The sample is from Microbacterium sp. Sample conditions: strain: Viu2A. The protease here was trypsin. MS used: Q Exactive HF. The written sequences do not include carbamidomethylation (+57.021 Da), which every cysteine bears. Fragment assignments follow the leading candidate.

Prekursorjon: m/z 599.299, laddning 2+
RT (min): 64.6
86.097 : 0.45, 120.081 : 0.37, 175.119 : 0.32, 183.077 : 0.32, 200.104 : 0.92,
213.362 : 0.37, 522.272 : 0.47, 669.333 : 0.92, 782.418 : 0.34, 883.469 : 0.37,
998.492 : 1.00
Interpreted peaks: immonium L/I at 86.097 | immonium F at 120.081 | y1 at 175.119 | b2-17 at 183.077 | b2 at 200.104 | y4 at 522.272 | y5 at 669.333 | y6 at 782.418 | y7 at 883.469 | y8 at 998.492
Possible peptides:
#1 AQDTIFPSYR | 0.99
Explained intensity: 94%; Bond coverage: 6 of 9